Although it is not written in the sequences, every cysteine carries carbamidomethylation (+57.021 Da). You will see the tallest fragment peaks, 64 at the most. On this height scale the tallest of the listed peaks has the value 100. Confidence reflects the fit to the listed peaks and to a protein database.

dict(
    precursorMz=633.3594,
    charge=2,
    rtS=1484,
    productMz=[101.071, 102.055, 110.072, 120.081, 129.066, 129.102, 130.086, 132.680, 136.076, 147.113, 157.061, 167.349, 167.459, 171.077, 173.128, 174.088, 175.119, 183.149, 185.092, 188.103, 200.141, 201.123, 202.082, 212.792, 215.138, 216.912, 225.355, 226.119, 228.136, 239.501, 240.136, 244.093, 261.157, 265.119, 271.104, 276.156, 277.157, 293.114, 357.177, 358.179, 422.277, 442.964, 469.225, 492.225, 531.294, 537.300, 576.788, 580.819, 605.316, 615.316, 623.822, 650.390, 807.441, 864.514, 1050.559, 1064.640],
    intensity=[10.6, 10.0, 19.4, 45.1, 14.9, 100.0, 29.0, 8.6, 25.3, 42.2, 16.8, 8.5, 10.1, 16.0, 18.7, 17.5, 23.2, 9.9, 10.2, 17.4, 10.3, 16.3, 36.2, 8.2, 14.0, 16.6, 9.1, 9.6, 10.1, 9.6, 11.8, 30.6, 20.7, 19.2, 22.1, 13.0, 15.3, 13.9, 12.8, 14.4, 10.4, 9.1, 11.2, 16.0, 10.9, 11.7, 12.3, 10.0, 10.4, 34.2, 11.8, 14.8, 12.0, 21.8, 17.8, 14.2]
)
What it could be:
- NSSLTLIDFKK - almost certain, 99%
PTMs: none; Calculated monoisotopic mass: 1264.7027 Da; Precursor error: +1.2 ppm; Matched intensity: 37%; Bonds covered: 6 of 10; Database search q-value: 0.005; Protein: acetate--CoA ligase (H312_00033, A0A059F595); Residues the ladder does not order: N1-S2, S3-L4, T5-L6, F9-K10
Peak labels: 120.081 imm(F), 129.102 y1-18, 130.086 y1-17, 147.113 y1, 174.088 a2, 202.082 b2, 271.104 b3-18, 422.277 y3, 537.300 y4, 650.390 y5, 864.514 y7, 1064.640 y9

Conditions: The sample analysed here came from Anncaliia algerae. Spores germinated 2 h at 20 °C; polar tubes sonicated and purified by centrifugation; proteins extracted (total SDS/DTT, SDS, or sequential SDS then DTT), trypsin digested; nano-LC C18, Q Exactive HF-X, data-dependent acquisition, Mascot search. Digested with trypsin. MS2 fragmentation method: HCD.